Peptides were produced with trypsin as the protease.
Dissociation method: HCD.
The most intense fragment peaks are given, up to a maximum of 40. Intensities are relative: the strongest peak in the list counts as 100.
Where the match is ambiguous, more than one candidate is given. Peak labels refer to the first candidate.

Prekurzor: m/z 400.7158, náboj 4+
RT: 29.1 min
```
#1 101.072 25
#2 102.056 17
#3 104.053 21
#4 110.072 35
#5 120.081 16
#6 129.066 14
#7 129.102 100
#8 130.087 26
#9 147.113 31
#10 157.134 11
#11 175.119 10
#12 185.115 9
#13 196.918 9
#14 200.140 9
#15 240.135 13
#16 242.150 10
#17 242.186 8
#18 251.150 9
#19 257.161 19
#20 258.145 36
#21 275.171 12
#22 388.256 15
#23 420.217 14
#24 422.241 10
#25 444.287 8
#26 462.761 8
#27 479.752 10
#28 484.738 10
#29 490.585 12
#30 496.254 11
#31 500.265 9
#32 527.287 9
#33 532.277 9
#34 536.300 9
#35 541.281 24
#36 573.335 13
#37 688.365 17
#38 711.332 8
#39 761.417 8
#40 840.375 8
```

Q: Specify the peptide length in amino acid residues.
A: Peptide length = 13 residues.

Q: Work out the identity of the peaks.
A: 147.11: y1+, 275.17: y2+, 388.26: y3+, 761.42: y6+, 500.27: y8++, 496.25: y12+++, 242.19: b2+, 420.22: b7++, 541.28: b9++, 129.10: y1-H2O+, 130.09: y1-NH3+, 257.16: y2-H2O+, 258.15: y2-NH3+, 532.28: b9-H2O++, 101.07: imm(Q), 102.06: imm(E), 104.05: imm(M), 110.07: imm(H)

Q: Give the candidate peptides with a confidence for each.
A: LKETETHLEMLQK 99%

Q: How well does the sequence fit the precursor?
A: The expected m/z is 400.7157, making the error +0.2 ppm.

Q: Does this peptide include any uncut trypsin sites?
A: missed=1; after K2.

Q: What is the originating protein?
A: MORC family CW-type zinc finger protein 4 (MORC4, Q8TE76), residues 860 to 872.

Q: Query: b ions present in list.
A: b2, b7 and b9.